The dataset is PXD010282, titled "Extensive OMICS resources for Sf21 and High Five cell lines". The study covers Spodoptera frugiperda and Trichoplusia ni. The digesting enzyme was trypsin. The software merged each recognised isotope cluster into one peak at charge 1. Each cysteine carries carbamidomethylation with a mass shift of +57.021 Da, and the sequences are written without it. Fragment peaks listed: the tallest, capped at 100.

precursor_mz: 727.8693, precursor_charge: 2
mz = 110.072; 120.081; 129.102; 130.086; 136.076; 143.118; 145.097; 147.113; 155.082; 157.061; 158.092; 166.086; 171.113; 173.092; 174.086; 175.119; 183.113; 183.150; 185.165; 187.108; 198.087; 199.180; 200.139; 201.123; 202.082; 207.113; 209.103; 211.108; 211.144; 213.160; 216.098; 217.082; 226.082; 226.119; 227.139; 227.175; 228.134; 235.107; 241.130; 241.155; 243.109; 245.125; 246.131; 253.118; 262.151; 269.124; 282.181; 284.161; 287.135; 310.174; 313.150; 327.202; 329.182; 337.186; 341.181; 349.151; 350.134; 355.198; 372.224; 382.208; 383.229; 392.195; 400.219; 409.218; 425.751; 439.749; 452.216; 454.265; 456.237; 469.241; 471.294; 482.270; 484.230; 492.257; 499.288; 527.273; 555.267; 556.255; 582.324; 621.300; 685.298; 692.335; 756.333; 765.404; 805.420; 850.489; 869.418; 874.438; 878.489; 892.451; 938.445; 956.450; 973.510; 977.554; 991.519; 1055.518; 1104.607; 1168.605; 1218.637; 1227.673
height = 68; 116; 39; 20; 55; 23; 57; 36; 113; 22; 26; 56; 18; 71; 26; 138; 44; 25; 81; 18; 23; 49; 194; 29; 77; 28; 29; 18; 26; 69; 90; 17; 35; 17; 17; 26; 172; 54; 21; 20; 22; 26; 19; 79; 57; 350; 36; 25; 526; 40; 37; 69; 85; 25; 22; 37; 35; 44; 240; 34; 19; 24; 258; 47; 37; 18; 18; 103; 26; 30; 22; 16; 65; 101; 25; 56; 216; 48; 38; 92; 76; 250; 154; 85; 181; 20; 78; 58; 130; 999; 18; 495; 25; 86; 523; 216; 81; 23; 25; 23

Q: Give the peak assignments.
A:
175.119: y1
262.151: y2
409.218: y3
556.255: y4
685.298: y5
756.333: y6
869.418: y7
956.450: y8
1055.518: y9
1168.605: y10
173.092: b2
287.135: b3
400.219: b4
499.288: b5
158.092: y1-NH3
245.125: y2-NH3
392.195: y3-NH3
492.257: y4-CH4SO
621.300: y5-CH4SO
692.335: y6-CH4SO
805.420: y7-CH4SO
892.451: y8-CH4SO
938.445: y8-H2O
991.519: y9-CH4SO
1104.607: y10-CH4SO
155.082: b2-H2O
269.124: b3-H2O
382.208: b4-H2O
145.097: a2
372.224: a4
471.294: a5
327.202: int NLV
329.182: int TNL
120.081: imm F

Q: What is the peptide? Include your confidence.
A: ATNLVSLAEM[+15.9949]FSR (prob. 0.99)

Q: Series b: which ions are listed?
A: b2, b3, b4 and b5.

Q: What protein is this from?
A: Immunoglobulin-binding protein 1 (LOC118270875, A0A9R0D6U0, Spodoptera frugiperda), residues 66 to 78.

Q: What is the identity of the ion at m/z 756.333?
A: What appears at m/z 756.333 is y6, namely the last 6 residues (AEMFSR), charge 1+.